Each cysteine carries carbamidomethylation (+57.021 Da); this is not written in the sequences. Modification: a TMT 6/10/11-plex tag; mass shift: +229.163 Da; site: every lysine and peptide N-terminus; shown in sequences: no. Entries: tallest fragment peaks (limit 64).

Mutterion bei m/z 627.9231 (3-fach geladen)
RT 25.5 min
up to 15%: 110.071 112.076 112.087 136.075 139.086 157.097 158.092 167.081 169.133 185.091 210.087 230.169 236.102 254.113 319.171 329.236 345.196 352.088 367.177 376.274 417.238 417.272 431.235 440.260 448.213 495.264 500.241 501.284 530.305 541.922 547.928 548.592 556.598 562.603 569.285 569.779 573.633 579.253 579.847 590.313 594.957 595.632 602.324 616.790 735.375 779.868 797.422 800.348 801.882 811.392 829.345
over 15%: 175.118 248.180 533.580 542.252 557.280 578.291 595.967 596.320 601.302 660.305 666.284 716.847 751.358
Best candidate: TTS[Phospho]LSSS[Phospho]YSMEGSR (long shot); TTS[Phospho]LS[Phospho]SSYSMEGSR (long shot); TTS[Phospho]LSS[Phospho]SYSMEGSR (long shot); TTSLS[Phospho]S[Phospho]SYSMEGSR (long shot)
The peaks do not settle the modification site.
Precursor neutral mass: 1880.747 Da
Marked peaks (best match): 175.118 is y1, 319.171 is y3, 448.213 is y4, 579.253 is y5, 666.284 is y6, 829.345 is y7, 158.092 is y1-NH3, 501.284 is b3-H3PO4, 112.087 is immonium R-NH3, 136.075 is immonium Y, 230.169 is cleaved tag

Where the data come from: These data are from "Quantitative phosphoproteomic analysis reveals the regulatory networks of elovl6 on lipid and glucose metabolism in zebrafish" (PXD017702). The sample is from Danio rerio. Experimental condition: material: liver; extract: IMAC phosphopeptide enrichment; tmt mix: wild type and elovl6 knockout livers. The proteins were cleaved with trypsin. Instrument: Q Exactive Plus; fragmentation: HCD.